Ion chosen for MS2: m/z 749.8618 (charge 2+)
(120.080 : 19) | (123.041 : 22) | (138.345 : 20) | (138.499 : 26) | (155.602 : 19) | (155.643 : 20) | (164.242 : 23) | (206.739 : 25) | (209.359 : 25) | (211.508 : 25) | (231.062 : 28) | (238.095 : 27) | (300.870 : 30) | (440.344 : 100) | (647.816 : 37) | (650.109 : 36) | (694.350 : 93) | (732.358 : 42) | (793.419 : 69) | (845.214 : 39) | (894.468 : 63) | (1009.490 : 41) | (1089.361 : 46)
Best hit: FGPSTDTVTSSPFR
Est. probability: 90%
PTMs: none; Elemental formula: C66H99N17O23; Neutral mass: 1497.709 Da; Order not shown by the fragments: F1-G2, P3-T5, T9-R14
Fragment ions: [(120.080, "immonium F"), (647.816, "y12²⁺"), (694.350, "y6"), (793.419, "y7"), (894.468, "y8"), (1009.490, "y9")]

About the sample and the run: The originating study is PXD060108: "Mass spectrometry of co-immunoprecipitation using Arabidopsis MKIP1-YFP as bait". This one is from Arabidopsis thaliana. Recorded for this sample: strain: Col-0; extract: anti-YFP co-immunoprecipitate. Digestion of the proteins employed trypsin. MS used: Q Exactive. The software merged each recognised isotope cluster into one peak at charge 1.